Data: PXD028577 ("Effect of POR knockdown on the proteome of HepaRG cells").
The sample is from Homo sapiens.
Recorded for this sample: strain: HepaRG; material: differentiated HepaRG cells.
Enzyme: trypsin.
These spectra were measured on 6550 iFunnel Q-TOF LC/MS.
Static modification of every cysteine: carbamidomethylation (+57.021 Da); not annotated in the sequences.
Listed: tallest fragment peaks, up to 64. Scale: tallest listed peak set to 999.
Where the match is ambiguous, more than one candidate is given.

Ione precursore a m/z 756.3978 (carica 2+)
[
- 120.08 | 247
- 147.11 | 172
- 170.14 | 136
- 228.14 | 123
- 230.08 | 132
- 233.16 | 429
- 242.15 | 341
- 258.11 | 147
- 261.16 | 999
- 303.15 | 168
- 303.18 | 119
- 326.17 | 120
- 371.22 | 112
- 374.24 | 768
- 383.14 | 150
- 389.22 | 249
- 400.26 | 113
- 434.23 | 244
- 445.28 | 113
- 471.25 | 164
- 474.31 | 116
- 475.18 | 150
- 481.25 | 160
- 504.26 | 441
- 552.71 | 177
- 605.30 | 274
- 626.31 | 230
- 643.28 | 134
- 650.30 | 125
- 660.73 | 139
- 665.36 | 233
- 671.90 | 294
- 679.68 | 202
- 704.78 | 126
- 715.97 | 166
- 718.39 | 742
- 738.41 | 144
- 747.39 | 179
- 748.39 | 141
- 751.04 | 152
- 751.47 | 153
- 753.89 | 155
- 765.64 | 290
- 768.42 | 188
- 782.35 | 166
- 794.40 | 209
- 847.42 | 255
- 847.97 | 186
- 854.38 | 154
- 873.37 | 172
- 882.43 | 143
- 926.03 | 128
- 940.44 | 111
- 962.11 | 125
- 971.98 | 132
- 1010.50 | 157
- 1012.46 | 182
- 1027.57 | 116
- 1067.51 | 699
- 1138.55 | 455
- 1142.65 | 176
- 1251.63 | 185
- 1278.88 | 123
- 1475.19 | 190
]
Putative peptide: LFLAGYELTPTMR
Estimated confidence: secure, 99%
Other contenders: none found
Molecular formula: C70H110N16O19S
Precursor error: -2.9 ppm
Matched intensity: 51%
Backbone bonds with an ion: 8 of 12
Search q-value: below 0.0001
From protein: Vacuolar protein sorting-associated protein 26B (VPS26B, Q4G0F5)
Species: Homo sapiens
Measured neutral mass: 1510.781 Da
Order not fixed by the main ion series: L1-F2, P10-R13
What each peak is:
120.08	F immonium
233.16	a2
242.15	LAG internal
261.16	b2
374.24	b3
389.22	FLAG internal
445.28	b4
504.26	y4
605.30	y5
626.31	y11^2
665.36	b6
718.39	y6
747.39	parent-H2O^2
794.40	b7
847.42	y7
1010.50	y8
1067.51	y9
1138.55	y10
1251.63	y11